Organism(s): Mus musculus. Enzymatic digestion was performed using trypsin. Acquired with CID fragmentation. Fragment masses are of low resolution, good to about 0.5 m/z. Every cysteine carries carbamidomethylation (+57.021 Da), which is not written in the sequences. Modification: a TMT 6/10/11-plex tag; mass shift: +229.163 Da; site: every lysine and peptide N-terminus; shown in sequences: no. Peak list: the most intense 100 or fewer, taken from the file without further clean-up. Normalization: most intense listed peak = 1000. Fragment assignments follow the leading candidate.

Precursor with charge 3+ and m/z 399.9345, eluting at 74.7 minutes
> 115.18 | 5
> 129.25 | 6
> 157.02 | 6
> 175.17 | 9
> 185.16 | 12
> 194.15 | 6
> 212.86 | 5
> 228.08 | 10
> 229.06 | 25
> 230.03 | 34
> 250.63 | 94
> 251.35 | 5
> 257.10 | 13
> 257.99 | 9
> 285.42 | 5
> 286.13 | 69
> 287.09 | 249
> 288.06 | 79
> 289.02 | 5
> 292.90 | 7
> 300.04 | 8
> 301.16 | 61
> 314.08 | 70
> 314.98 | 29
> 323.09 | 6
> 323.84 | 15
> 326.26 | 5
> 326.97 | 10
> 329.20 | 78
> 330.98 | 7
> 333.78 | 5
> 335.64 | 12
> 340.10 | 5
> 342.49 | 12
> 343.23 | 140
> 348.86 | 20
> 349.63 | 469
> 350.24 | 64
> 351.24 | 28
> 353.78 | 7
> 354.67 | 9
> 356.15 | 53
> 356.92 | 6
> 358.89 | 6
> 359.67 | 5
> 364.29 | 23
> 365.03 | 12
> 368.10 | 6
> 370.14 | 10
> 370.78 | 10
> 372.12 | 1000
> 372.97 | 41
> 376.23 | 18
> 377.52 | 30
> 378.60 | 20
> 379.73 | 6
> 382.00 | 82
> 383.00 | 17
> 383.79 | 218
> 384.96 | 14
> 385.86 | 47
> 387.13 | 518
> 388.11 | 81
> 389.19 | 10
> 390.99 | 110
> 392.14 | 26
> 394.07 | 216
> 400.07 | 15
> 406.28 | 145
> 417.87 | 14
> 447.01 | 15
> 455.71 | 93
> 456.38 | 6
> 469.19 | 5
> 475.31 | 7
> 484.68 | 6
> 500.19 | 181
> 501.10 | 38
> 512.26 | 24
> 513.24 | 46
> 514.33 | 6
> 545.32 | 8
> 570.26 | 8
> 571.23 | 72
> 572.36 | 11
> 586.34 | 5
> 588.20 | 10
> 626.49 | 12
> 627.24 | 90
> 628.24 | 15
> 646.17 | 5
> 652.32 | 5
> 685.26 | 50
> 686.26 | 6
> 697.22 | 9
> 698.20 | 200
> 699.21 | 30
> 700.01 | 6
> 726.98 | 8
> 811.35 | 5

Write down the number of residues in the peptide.
Number of residues: 9.

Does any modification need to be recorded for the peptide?
No, none to report.

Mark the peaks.
y3 387.13, y4 500.19, y4²⁺ 250.63, y5 571.23, y5²⁺ 286.13, y6 685.26, y6²⁺ 343.23, b1 287.09, b3 513.24, b4 627.24, b4²⁺ 314.08, b5 698.20, b5²⁺ 349.63, b6²⁺ 406.28, b7²⁺ 455.71, b8²⁺ 512.26, a2 372.12, parent-H2O³⁺ 394.07, y3 13C 388.11, y4 13C 501.10, b3 13C 514.33, y5 13C 572.36, b4 13C 628.24, y6 13C 686.26, b5 13C 699.21

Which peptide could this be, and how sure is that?
GLLNAIVIR, probability 99%

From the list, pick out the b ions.
b1, b3, b4, b5, b6, b7 and b8.

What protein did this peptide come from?
Ornithine aminotransferase, mitochondrial (Oat, P29758), residues 375 to 383.

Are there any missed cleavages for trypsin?
No missed cleavages.